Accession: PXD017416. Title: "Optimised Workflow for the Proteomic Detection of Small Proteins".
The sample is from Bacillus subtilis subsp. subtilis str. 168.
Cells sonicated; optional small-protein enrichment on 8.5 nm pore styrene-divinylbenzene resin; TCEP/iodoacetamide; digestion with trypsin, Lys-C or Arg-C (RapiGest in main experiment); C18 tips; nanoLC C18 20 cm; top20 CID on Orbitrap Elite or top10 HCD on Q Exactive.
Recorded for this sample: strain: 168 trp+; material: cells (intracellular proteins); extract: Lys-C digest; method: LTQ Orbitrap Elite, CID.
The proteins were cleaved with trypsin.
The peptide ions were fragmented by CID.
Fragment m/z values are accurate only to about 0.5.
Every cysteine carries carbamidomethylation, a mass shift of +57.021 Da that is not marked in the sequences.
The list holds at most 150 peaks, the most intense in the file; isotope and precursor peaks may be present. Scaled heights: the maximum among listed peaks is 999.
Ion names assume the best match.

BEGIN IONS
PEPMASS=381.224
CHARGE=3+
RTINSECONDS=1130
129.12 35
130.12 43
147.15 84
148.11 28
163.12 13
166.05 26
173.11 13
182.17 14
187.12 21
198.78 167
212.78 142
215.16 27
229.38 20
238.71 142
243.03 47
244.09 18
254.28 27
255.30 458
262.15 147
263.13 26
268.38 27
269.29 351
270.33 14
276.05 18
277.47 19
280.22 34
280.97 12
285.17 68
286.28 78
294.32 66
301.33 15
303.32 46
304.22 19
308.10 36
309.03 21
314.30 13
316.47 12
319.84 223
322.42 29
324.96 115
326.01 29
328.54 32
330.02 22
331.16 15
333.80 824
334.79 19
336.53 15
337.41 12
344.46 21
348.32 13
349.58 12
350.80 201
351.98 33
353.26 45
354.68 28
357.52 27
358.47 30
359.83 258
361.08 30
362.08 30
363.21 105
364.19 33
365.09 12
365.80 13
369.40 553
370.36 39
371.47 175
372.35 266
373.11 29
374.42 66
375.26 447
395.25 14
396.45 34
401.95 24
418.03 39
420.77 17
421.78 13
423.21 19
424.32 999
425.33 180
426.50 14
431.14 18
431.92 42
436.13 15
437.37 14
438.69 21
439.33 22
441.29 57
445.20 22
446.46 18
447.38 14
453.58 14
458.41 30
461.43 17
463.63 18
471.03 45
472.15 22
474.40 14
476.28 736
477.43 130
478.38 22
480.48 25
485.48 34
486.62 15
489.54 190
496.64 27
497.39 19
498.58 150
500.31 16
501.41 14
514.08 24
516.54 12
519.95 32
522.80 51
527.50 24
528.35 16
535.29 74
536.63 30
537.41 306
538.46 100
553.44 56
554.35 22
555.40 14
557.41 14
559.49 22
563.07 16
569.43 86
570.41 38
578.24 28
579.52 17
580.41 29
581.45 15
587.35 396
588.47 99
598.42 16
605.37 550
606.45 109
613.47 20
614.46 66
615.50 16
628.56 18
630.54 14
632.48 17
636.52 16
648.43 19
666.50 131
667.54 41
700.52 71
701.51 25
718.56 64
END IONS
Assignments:
147.15 y1
262.15 y2
375.26 y3
476.28 y4
238.71 y4++
605.37 y5
359.83 y6++
254.28 b2
424.32 b4
212.78 b4++
537.41 b5
269.29 b5++
666.50 b6
333.80 b6++
498.58 b9++
350.80 y6-H2O++
324.96 b6-H2O++
489.54 b9-H2O++
425.33 b4 iso1
477.43 y4 iso1
538.46 b5 iso1
606.45 y5 iso1
667.54 b6 iso1
First choice: PRAVIETLDK
Confidence: high
PTMs: none
Elemental formula: C50H88N14O16
Monoisotopic mass: 1140.6503 Da
Intensity explained: 53%
Bonds covered: 7 of 9
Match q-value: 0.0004
Taxon: Bacillus subtilis
Neutral mass: 1140.650 Da
Order taken from the database: P1-R2, A3-V4